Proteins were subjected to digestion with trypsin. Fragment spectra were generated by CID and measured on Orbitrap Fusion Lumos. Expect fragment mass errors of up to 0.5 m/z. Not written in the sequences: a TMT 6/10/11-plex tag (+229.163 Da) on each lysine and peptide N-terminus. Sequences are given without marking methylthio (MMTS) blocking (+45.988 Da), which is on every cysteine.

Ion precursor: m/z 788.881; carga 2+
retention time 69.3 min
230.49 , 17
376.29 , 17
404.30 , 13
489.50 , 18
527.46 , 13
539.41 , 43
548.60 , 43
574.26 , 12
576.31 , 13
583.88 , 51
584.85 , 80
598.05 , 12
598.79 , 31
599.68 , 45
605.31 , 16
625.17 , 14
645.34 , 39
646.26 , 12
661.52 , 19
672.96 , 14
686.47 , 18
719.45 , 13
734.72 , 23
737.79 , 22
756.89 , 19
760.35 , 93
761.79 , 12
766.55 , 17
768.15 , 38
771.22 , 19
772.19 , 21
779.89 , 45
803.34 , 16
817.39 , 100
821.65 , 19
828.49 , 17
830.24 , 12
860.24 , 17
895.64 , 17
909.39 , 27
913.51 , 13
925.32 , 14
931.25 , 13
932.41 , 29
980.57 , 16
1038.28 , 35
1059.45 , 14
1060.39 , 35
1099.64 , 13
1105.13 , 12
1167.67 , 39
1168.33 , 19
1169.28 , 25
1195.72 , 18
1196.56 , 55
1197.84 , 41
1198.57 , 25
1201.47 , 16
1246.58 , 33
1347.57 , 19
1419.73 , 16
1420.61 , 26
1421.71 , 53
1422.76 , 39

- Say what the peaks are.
  y1 = 376.29; y2 = 539.41; b3 = 645.34; b3 isotope = 646.26; b4 = 760.35; parent-H2O++ = 779.89; y4 = 817.39; b5 = 909.39; y5 = 932.41; b6 = 1038.28; y6 = 1060.39; b7 = 1201.47; y7 = 1246.58

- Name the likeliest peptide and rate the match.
  TWQDCEYK
Assignment confidence: firm
Also possible: nothing close